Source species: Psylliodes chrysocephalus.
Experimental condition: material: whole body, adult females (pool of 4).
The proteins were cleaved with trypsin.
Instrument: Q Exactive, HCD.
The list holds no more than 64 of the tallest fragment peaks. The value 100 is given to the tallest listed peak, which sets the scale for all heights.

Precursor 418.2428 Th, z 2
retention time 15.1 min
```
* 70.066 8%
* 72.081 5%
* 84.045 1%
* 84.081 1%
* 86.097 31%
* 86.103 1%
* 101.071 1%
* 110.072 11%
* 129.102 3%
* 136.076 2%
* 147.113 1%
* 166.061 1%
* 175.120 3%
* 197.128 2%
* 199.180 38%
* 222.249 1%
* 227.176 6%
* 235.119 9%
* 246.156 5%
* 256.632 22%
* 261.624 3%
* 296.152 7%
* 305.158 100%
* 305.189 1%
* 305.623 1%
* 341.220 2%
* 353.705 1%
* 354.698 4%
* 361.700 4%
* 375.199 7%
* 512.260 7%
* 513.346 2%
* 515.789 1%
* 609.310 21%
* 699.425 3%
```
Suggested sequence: LLPHEAR - 99%
Elemental formula: C37H62N12O10
Calculated mass: 834.4712 Da
Explained intensity: 88%
Bonds covered: 6 of 6
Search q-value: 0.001
Protein: Pyrroline-5-carboxylate reductase (PSYICH_LOCUS8527, A0A9P0GCL4)
Species: Psylliodes chrysocephalus
Order taken from the database: none
Labelled peaks: {"70.066": "immonium P", "84.045": "immonium E-18", "86.097": "immonium L/I", "110.072": "immonium H", "175.120": "y1", "199.180": "a2", "227.176": "b2", "235.119": "int(PH)", "246.156": "y2", "256.632": "y4^2", "296.152": "y5-18^2", "305.158": "y5^2", "361.700": "y6^2", "375.199": "y3", "512.260": "y4", "609.310": "y5"}